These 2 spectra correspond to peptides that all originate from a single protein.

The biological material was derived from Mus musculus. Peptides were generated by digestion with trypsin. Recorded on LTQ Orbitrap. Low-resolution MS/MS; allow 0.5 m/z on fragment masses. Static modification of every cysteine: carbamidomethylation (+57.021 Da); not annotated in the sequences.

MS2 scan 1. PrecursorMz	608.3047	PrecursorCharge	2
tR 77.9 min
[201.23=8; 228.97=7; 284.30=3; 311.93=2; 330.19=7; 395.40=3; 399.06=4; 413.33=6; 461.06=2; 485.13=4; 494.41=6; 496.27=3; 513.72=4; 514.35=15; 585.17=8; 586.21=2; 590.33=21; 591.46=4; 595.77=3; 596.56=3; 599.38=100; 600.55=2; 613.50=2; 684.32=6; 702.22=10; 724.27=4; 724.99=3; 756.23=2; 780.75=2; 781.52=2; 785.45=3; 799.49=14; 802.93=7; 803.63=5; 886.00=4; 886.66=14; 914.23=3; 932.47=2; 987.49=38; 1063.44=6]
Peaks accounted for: y2 +MK[Label:13C(6)] = 284.30, y3 +E = 413.33, y4 +T = 514.35, y6 +WV = 799.49, y7 +S = 886.66, y8 +T = 987.49, y8^2 = 494.41, b2 +DL = 228.97, b3 +T = 330.19, b6 +SWV = 702.22, b8 +TE = 932.47, b9 +M = 1063.44, y4-H2O = 496.27, b5-H2O = 585.17, b6-H2O = 684.32, b7-H2O = 785.45, a2 = 201.23, parent-H2O^2 = 599.38, b5-H2O iso1 = 586.21
Candidate: DLTSWVTEMK[Label:13C(6)]
Estimated confidence: 0.99

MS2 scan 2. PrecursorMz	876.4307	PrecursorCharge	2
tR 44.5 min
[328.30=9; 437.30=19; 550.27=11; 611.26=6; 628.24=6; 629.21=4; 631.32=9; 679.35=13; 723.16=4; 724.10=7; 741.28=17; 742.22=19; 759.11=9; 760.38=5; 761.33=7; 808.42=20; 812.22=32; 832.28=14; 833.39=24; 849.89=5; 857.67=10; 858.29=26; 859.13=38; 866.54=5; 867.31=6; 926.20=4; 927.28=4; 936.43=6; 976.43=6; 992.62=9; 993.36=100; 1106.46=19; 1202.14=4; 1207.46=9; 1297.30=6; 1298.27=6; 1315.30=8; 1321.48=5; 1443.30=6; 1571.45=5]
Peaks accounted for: y3 +QQR[Label:13C(6)] = 437.30, y4 +I = 550.27, y5 +E = 679.35, y6 +E = 808.42, y7 +Q = 936.43, y8 +G = 993.36, y9 +I = 1106.46, y10 +T = 1207.46, y11 +N = 1321.48, b7 = 759.11, b12 = 1315.30, b13 +Q = 1443.30, b14 +Q = 1571.45, y8-NH3 = 976.43, b6-H2O = 628.24, b7-H2O = 741.28, b7-NH3 = 742.22, b9-H2O = 926.20, b9-NH3 = 927.28, b12-H2O = 1297.30, b12-NH3 = 1298.27, parent-H2O^2 = 867.31
Candidate: LSDDNTIGQEEIQQR[Label:13C(6)]
Estimated confidence: 0.99

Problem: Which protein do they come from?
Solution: Spectrin alpha chain, non-erythrocytic 1 (Sptan1, P16546).